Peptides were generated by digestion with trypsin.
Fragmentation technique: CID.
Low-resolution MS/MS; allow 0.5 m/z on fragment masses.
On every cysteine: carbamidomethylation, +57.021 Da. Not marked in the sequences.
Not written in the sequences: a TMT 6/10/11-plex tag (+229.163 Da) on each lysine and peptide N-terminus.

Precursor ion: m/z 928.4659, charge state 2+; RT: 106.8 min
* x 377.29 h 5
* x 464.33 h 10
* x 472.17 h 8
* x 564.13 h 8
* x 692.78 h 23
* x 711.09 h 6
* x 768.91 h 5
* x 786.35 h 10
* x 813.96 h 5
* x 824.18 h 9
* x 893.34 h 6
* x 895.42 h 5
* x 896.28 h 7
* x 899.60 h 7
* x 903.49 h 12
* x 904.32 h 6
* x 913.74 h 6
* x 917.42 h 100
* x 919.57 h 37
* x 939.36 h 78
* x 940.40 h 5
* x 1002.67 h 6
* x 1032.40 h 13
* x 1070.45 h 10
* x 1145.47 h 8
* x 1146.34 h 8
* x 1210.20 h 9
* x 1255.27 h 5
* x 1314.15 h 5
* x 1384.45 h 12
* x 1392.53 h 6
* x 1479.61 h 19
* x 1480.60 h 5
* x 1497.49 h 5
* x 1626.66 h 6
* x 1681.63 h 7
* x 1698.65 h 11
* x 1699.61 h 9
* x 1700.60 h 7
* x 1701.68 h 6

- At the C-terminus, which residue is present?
  Residue: arginine (R).

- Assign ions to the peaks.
  472.17 y4, 786.35 y7, 917.42 y8, 1032.40 y9, 1145.47 y10, 1392.53 y12, 1479.61 y13, 377.29 b1, 464.33 b2, 711.09 b4, 824.18 b5, 939.36 b6, 1070.45 b7, 1384.45 b10, 1497.49 b11, 1681.63 b13, 919.57 prec-H2O++, 940.40 b6 isotope, 1146.34 y10 isotope

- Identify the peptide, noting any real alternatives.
  FSSCIDMGQELLAR
Conf.: high

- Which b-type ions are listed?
  b1, b2, b4, b5, b6, b7, b10, b11 and b13.